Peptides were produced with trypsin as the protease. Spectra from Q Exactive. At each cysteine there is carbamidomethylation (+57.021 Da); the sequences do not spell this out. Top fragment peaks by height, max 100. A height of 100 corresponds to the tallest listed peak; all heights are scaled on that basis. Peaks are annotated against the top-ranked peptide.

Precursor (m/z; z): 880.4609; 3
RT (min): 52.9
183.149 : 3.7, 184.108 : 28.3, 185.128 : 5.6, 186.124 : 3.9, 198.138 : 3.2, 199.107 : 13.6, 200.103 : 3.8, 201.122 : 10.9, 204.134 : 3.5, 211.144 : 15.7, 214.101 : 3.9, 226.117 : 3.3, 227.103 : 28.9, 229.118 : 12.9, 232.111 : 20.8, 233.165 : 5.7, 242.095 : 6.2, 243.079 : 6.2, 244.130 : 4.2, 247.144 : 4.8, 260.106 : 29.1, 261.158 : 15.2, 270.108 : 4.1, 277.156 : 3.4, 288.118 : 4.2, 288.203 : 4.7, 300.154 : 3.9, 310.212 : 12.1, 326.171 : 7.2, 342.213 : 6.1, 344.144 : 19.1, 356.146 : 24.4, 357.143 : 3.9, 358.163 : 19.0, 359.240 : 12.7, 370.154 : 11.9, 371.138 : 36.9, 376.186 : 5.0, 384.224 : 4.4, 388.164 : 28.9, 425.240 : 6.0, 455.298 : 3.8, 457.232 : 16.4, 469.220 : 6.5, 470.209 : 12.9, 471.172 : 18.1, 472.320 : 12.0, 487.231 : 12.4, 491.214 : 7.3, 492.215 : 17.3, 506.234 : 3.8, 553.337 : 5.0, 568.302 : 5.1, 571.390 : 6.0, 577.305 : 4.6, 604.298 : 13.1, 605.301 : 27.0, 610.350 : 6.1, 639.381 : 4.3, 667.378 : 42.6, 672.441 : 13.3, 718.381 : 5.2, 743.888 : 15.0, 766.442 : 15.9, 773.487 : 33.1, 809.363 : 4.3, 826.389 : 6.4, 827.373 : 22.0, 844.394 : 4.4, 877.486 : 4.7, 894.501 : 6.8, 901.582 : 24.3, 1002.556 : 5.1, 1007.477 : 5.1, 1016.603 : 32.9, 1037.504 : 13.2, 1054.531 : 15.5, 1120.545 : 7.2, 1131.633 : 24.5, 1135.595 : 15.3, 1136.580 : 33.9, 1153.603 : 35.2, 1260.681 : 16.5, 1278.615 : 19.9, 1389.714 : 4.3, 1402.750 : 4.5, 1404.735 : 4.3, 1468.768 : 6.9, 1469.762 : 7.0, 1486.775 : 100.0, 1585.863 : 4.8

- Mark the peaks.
  y2 +LR 288.203 | y3 +A 359.240 | y4 +I 472.320 | y5 +V 571.390 | y6 +T 672.441 | y7 +T 773.487 | y8 +K 901.582 | y9 +D 1016.603 | y10 +N[Deamidated] 1131.633 | y11 +E 1260.681 | y12 +E 1389.714 | y13 +P 1486.775 | y13^2 743.888 | b2 +QM 260.106 | b3 +Q 388.164 | b4 +V 487.231 | b8 844.394 | b10 +PL 1054.531 | b11 +V 1153.603 | b11^2 577.305 | y3-NH3 342.213 | y4-NH3 455.298 | y13-H2O 1468.768 | y13-NH3 1469.762 | b2-H2O 242.095 | b2-NH3 243.079 | b3-H2O 370.154 | b3-NH3 371.138 | b4-H2O 469.220 | b4-NH3 470.209 | b8-H2O 826.389 | b8-NH3 827.373 | b10-NH3 1037.504 | b11-H2O 1135.595 | b11-NH3 1136.580 | b11-H2O^2 568.302 | a2 232.111 | int(PL-CO) 183.149 | int(IA) 185.128 | int(GK) 186.124 | int(PE-CO) 199.107 | int(TV) 201.122 | int(PL) 211.144 | int(PE) 227.103 | int(KD) 244.130 | int(PLV) 310.212 | int(DPL) 326.171 | int(PEE) 356.146 | int(DPLV) 425.240 | int(PEEN[Deamidated]) 471.172

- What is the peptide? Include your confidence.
  QMQVGGKDPLVPEEN[Deamidated]DKTTVIALR
Probability correct: 99%